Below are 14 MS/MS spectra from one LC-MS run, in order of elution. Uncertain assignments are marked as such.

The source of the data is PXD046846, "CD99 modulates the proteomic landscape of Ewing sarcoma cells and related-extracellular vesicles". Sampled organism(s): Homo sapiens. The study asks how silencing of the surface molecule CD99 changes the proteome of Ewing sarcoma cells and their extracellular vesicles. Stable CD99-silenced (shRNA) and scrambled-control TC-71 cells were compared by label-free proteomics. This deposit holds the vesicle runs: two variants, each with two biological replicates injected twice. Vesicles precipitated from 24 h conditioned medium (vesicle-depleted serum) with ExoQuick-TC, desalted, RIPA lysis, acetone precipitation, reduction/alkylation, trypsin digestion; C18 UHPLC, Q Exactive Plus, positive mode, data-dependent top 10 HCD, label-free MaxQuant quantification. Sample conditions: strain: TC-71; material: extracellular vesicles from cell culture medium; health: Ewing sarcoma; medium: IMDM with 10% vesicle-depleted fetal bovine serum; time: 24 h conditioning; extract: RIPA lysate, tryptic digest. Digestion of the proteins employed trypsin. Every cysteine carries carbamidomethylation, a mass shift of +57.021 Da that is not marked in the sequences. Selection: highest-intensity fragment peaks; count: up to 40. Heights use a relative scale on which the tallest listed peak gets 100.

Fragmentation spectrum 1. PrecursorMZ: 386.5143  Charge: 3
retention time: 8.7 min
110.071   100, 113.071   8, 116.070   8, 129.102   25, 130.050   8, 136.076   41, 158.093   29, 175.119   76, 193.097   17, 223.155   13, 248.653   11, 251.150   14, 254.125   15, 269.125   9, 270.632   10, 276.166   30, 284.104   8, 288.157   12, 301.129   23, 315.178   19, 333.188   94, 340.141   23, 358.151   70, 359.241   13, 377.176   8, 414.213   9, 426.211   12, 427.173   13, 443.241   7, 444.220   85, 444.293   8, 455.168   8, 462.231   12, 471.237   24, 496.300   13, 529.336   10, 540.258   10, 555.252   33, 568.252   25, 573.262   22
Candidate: GYHLNEE(-18.01)GTR
How sure: 60%
Not ruled out: GYHLNE(-18.01)EGTR - 30%
Observed mass: 1156.521 Da
Peak labels, assuming the first:
y1: 175.119
y2: 276.166
y3: 333.188
y4: 444.220
y5: 573.262
b3: 358.151
b4: 471.237
y1-NH3: 158.093
y3-H2O: 315.178
y4-H2O: 426.211
y5-H2O: 555.252
b3-H2O: 340.141
b5-NH3: 568.252
a2: 193.097
a4: 443.241
internal-HL-CO: 223.155
internal-HL: 251.150
internal-YH: 301.129
internal-YHL: 414.213
Imm-H: 110.071
Imm-Y: 136.076

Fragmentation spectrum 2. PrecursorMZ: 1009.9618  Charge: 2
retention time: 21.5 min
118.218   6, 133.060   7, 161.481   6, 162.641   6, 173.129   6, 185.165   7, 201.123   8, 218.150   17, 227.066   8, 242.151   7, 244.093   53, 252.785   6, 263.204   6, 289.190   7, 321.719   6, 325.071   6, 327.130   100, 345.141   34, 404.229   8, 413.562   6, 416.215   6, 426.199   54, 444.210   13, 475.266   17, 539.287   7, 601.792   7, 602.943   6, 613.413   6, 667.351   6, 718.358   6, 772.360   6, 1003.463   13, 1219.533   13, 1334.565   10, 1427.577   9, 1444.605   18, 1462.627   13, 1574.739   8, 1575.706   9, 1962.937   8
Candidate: DQTVIQN(+0.98)TDGNNNEAWAK
How sure: 90%
Not ruled out: none close
PTMs: deamidation on N7
Formula: C83H127N25O34
Backbone bonds with an ion: 11 of 17
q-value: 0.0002
Observed mass: 2017.909 Da
Peak labels:
y2: 218.150
y3: 404.229
y4: 475.266
y6: 718.358
y9: 1003.463
y11: 1219.533
y12: 1334.565
y13: 1462.627
y14: 1575.706
b2: 244.093
b3: 345.141
b4: 444.210
y2-NH3: 201.123
y13-H2O: 1444.605
b2-NH3: 227.066
b3-H2O: 327.130
b4-H2O: 426.199
b5-H2O: 539.287
a4: 416.215
internal-IQ: 242.151

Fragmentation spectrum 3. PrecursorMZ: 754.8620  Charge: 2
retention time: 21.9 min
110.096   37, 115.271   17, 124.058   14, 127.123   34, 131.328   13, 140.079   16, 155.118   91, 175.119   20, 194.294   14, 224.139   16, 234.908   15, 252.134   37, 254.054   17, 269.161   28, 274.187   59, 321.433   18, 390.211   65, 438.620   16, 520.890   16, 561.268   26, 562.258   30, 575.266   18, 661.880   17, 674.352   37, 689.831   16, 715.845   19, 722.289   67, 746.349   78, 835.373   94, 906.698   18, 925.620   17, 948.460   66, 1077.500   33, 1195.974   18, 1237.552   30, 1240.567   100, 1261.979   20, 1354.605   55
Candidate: (+26.02)-KNYELLCGDNTR
How sure: 90%
Not ruled out: none close
PTMs: an acetaldehyde adduct on the N-terminus
Backbone bonds with an ion: 9 of 11
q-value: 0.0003
Observed mass: 1507.709 Da
Peak labels:
y1: 175.119
y3: 390.211
y5: 562.258
y6: 722.289
y7: 835.373
y8: 948.460
y9: 1077.500
y10: 1240.567
y11: 1354.605
b1: 155.118
b2: 269.161
b4: 561.268
b5: 674.352
b2-NH3: 252.134
a1: 127.123
precursor-NH3++: 746.349

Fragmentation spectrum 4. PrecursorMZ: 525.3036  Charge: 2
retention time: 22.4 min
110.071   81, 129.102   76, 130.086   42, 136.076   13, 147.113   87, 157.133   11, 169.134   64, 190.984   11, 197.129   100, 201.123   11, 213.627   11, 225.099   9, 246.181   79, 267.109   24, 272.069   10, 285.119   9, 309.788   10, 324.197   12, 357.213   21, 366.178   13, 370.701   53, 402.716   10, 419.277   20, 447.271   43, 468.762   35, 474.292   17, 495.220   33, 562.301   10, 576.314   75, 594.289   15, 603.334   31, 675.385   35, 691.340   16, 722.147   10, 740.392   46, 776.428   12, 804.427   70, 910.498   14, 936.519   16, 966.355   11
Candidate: (+26.02)-IGLHEVEVK
How sure: 75%
Not ruled out: another sequence or form - 25%
Observed mass: 1048.593 Da
Peak labels:
y1: 147.113
y2: 246.181
y4: 474.292
y5: 603.334
y6: 740.392
y6++: 370.701
y8: 910.498
b2: 197.129
b4: 447.271
b5: 576.314
b6: 675.385
b7: 804.427
b7++: 402.716
y1-H2O: 129.102
y1-NH3: 130.086
y3-H2O: 357.213
a2: 169.134
a4: 419.277
a7: 776.428
internal-HE: 267.109
internal-HEV: 366.178
internal-HEVE: 495.220
Imm-H: 110.071

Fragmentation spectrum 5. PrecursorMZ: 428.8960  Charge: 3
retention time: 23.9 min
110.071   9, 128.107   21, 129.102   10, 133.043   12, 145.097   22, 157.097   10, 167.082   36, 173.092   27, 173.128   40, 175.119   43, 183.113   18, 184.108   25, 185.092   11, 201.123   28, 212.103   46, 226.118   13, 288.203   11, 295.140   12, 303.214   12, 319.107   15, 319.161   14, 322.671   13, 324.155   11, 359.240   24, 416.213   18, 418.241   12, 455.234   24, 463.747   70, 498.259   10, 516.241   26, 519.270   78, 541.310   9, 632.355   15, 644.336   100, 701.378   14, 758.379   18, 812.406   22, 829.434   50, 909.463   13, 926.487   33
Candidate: VTASPQS(-18.01)LCALR
How sure: 90%
Not ruled out: none close
PTMs: dehydration on S7
Formula: C54H93N17O17S
Backbone bonds with an ion: 9 of 11
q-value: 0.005
Observed mass: 1283.666 Da
Peak labels:
y1: 175.119
y2: 288.203
y3: 359.240
y4: 519.270
y5: 632.355
y6: 701.378
y7: 829.434
y8: 926.487
y8++: 463.747
b2: 201.123
y7-NH3: 812.406
y8-NH3: 909.463
y8-NH3++: 455.234
y9-H2O++: 498.259
b2-H2O: 183.113
a2: 173.128
internal-TA-CO: 145.097
internal-SP-CO: 157.097
internal-SP-H2O: 167.082
internal-TA: 173.092
internal-SP: 185.092
internal-PQ: 226.118
internal-PQS(-18.01): 295.140
Imm-C(cam): 133.043

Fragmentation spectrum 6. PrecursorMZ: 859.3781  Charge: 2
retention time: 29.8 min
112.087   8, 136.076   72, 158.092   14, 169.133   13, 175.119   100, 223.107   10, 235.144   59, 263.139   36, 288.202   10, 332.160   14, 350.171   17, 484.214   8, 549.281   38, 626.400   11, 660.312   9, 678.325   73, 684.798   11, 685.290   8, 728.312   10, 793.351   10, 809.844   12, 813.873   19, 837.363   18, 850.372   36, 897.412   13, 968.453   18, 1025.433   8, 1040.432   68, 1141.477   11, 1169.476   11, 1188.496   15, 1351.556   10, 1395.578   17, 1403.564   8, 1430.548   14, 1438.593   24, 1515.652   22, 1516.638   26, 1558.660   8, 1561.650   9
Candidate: VYSYYNLDETCIR, carrying a sodium ion in place of a proton (+21.982 Da) at an undetermined site
How sure: 90%
Not ruled out: none close
Observed mass: 1716.742 Da
Peak labels:
y1: 175.119
y2: 288.202
y4: 549.281
y5: 678.325
y10++: 684.798
y11++: 728.312
y12++: 809.844
b2: 263.139
b3: 350.171
b8: 1040.432
b9: 1169.476
b11: 1430.548
y1-NH3: 158.092
y5-H2O: 660.312
y8-NH3: 1025.433
y9-NH3: 1188.496
y10-NH3: 1351.556
y11-NH3: 1438.593
b3-H2O: 332.160
a2: 235.144
a9: 1141.477
precursor-H2O++: 850.372
Imm-R-NH3: 112.087
Imm-Y: 136.076

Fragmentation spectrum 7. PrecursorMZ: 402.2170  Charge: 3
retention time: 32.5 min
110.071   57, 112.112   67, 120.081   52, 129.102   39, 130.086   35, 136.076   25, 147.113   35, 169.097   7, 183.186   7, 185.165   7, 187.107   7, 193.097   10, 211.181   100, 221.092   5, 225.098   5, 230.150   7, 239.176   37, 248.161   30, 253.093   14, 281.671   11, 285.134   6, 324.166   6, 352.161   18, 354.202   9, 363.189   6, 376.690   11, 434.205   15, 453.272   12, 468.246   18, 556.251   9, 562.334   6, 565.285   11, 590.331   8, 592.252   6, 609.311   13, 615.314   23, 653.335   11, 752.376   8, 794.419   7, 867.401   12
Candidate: (+26.02)-VLVDHFGYTK
How sure: 85%
Not ruled out: another sequence or form - 15%
PTMs: an acetaldehyde adduct on the N-terminus
Backbone bonds with an ion: 8 of 9
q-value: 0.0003
Observed mass: 1203.629 Da
Peak labels:
y1: 147.113
y2: 248.161
y4: 468.246
y5: 615.314
y6: 752.376
y6++: 376.690
y7: 867.401
y7++: 434.205
b2: 239.176
b4: 453.272
b5: 590.331
b7: 794.419
y1-H2O: 129.102
y1-NH3: 130.086
y2-H2O: 230.150
a2: 211.181
a5: 562.334
internal-GY-CO: 193.097
internal-GY: 221.092
internal-DH-CO: 225.098
internal-DH: 253.093
internal-HF: 285.134
internal-VDH: 352.161
Imm-H: 110.071
Imm-F: 120.081
Imm-Y: 136.076

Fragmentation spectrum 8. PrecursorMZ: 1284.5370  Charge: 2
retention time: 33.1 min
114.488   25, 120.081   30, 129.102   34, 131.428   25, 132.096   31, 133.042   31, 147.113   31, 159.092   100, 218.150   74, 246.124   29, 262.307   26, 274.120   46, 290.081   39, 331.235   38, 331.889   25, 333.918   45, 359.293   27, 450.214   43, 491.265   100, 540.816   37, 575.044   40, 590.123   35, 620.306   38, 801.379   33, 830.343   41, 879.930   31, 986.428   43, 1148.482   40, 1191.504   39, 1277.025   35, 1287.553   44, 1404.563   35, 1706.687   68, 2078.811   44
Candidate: WSGFSGGAIECETAENTEECIAK, carrying a sodium ion in place of a proton (+21.982 Da) at an undetermined site
How sure: 40%
Not ruled out: another sequence or form - 60%
Observed mass: 2567.059 Da
Peak labels:
y1: 147.113
y2: 218.150
y3: 331.235
y4: 491.265
y5: 620.306
y8: 986.428
y11: 1287.553
y22++: 1191.504
b2: 274.120
y1-H2O: 129.102
a2: 246.124
internal-EC: 290.081
Imm-F: 120.081
Imm-C(cam): 133.042
Imm-W: 159.092

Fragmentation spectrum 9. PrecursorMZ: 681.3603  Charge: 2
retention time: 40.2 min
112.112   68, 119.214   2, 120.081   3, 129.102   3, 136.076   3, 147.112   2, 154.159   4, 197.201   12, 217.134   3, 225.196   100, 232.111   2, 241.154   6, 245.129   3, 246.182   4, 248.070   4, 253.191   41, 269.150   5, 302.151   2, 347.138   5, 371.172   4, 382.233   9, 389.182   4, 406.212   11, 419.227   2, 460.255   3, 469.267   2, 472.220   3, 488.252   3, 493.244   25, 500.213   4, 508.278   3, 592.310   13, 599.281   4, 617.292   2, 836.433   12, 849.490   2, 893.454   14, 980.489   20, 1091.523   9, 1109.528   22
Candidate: (+26.02)-ILESGPFVSCVK
How sure: 80%
Not ruled out: another sequence or form - 20%
Observed mass: 1360.706 Da
Peak labels:
y1: 147.112
y2: 246.182
y3: 406.212
y4: 493.244
y5: 592.310
y7: 836.433
y8: 893.454
y9: 980.489
y10: 1109.528
b2: 253.191
b3: 382.233
b4: 469.267
y1-H2O: 129.102
y3-NH3: 389.182
y10-H2O: 1091.523
b5-H2O: 508.278
a1: 112.112
a2: 225.196
internal-PF-CO: 217.134
internal-PF: 245.129
internal-SC: 248.070
internal-GPF: 302.151
internal-VSC: 347.138
Imm-F: 120.081

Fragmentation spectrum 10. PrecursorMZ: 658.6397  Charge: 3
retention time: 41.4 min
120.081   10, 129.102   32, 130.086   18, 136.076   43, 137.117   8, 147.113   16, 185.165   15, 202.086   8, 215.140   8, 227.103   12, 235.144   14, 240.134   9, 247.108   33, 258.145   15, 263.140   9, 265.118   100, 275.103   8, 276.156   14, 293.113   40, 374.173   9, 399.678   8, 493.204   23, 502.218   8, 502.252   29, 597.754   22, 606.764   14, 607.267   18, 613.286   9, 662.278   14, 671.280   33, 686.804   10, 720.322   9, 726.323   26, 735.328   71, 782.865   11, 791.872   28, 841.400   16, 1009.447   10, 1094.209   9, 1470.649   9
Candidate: EYVLPSFEVQLEPEEK + a calcium ion in place of two protons (+37.947 Da) (site open)
How sure: 90%
Not ruled out: none close
Observed mass: 1972.897 Da
Peak labels:
y1: 147.113
y2: 276.156
y4: 502.252
y8: 1009.447
y11++: 686.804
y12++: 735.328
y13++: 791.872
y14++: 841.400
b2: 293.113
y1-H2O: 129.102
y1-NH3: 130.086
y2-H2O: 258.145
y12-H2O++: 726.323
y13-H2O++: 782.865
b2-H2O: 275.103
b3-H2O: 374.173
a2: 265.118
internal-PE: 227.103
internal-YV-CO: 235.144
internal-YV: 263.140
Imm-F: 120.081
Imm-Y: 136.076

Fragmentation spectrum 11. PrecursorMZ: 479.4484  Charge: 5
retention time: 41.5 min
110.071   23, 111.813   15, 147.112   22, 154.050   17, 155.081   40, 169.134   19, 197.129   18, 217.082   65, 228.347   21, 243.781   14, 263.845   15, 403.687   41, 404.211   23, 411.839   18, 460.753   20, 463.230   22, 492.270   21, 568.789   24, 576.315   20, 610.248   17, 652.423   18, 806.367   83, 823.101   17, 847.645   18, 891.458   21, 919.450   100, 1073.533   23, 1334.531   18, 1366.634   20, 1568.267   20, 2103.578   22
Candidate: (+26.02)-AVEHLDDLPGALSELSDLHAHK
How sure: 85%
Not ruled out: another sequence or form - 15%
PTMs: an acetaldehyde adduct on the N-terminus
Backbone bonds with an ion: 11 of 21
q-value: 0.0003
Observed mass: 2392.206 Da
Peak labels:
y1: 147.112
y4: 492.270
y7++: 404.211
y8++: 460.753
y10++: 568.789
b2: 197.129
b4: 463.230
b5: 576.315
b7: 806.367
b7++: 403.687
b8: 919.450
b10: 1073.533
a2: 169.134
a8: 891.458
internal-PG: 155.081
internal-SE: 217.082
Imm-H: 110.071

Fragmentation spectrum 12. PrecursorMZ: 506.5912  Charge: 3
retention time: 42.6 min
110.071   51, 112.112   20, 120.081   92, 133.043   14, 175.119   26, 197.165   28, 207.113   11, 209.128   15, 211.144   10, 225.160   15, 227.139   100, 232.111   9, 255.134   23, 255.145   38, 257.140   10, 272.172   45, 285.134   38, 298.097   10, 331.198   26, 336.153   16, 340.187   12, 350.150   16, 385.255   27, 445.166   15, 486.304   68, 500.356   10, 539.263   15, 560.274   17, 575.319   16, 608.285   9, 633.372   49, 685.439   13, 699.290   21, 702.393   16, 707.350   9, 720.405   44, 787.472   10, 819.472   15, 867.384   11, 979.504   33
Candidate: (+26.02)-DLFHCVSFTLPR
How sure: 85%
Not ruled out: another sequence or form - 15%
PTMs: an acetaldehyde adduct on the N-terminus
Backbone bonds with an ion: 9 of 11
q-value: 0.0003
Observed mass: 1516.752 Da
Peak labels:
y1: 175.119
y2: 272.172
y3: 385.255
y4: 486.304
y5: 633.372
y6: 720.405
y7: 819.472
y8: 979.504
b2: 255.134
b4: 539.263
b5: 699.290
b5++: 350.150
y2-NH3: 255.145
y6-H2O: 702.393
b7-H2O: 867.384
a2: 227.139
internal-LP: 211.144
internal-FH-CO: 257.140
internal-FH: 285.134
internal-HC: 298.097
internal-SFT: 336.153
internal-FHC: 445.166
Imm-H: 110.071
Imm-F: 120.081
Imm-C(cam): 133.043

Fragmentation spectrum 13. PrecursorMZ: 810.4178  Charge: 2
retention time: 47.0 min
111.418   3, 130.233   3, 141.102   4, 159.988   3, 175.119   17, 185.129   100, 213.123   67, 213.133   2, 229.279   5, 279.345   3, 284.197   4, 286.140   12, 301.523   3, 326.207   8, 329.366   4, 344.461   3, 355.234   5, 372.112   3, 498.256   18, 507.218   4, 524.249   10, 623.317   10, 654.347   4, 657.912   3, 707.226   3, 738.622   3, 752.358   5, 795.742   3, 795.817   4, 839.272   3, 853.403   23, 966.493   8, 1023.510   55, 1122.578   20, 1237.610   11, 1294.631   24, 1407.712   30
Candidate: (+26.02)-SVLGDVGITEVFSDR
How sure: 85%
Not ruled out: another sequence or form - 15%
PTMs: an acetaldehyde adduct on the N-terminus
Backbone bonds with an ion: 11 of 14
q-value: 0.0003
Observed mass: 1618.821 Da
Peak labels:
y1: 175.119
y4: 524.249
y5: 623.317
y6: 752.358
y7: 853.403
y8: 966.493
y9: 1023.510
y10: 1122.578
y11: 1237.610
y12: 1294.631
y13: 1407.712
b2: 213.123
b3: 326.207
b5: 498.256
b7: 654.347
y4-NH3: 507.218
a2: 185.129
internal-LGD: 286.140

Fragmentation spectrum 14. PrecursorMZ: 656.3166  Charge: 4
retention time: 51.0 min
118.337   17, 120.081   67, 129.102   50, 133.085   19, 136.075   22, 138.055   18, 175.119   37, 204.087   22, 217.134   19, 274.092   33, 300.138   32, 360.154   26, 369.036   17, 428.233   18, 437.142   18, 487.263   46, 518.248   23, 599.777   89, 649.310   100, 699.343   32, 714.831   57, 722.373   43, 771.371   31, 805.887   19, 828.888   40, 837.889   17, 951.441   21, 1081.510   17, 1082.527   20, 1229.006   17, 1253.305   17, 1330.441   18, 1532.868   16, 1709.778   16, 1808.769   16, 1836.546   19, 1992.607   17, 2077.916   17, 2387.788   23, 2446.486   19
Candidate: FFKPAMPFDLMVYVTNPDGSPAR with a sodium ion in place of a proton (+21.982 Da); the site is not settled
How sure: 40%
Not ruled out: another sequence or form - 60%
Observed mass: 2621.237 Da
Peak labels:
y1: 175.119
y5: 487.263
y10++: 518.248
y11++: 599.777
y12++: 649.310
y13++: 714.831
y14++: 771.371
y15++: 828.888
b6: 722.373
b9: 1081.510
internal-PAM: 300.138
internal-PFD: 360.154
internal-KPAM: 428.233
Imm-F: 120.081
Imm-Y: 136.075